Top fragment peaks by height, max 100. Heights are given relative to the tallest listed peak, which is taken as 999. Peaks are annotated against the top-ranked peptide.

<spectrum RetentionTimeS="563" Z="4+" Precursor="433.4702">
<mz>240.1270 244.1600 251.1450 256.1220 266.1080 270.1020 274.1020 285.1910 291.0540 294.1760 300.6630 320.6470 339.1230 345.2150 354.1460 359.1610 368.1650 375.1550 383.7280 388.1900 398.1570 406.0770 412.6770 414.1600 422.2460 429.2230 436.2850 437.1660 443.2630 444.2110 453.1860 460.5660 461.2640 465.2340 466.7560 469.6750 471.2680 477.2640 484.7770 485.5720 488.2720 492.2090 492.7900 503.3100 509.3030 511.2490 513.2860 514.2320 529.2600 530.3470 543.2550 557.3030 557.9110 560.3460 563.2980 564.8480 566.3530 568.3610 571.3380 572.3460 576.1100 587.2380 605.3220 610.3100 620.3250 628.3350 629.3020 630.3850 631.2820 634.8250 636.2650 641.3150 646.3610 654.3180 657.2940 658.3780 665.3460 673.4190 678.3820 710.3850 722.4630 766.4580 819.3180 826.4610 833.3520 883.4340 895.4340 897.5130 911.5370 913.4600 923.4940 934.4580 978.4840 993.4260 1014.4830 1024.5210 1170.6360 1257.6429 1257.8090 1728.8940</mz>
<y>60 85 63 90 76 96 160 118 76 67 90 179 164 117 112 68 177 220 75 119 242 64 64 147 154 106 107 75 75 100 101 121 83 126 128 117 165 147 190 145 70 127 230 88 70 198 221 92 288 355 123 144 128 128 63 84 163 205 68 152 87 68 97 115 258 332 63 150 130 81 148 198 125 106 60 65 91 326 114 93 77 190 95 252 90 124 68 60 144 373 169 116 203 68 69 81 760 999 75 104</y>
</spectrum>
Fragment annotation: y3 at 345.2150, y7 at 766.4580, y7²⁺ at 383.7280, y9²⁺ at 492.7900, y10²⁺ at 557.3030, y11 at 1170.6360, y12 at 1257.6429, y12-H2O²⁺ at 620.3250, precursor-NH3⁴⁺ at 429.2230
Rank 1: SVESASGEAFHVGKTPK (confidence 0.45)
Observed mass: 1729.852 Da

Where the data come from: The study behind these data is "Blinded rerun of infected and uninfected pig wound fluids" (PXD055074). The sample was taken from Sus scrofa domesticus. Sample details: material: wound fluid from dressing; time: 24 hours post infection (day 1); extract: endogenous peptides (30 kDa filtrate). Proteolysis was carried out with trypsin. MS used: timsTOF HT.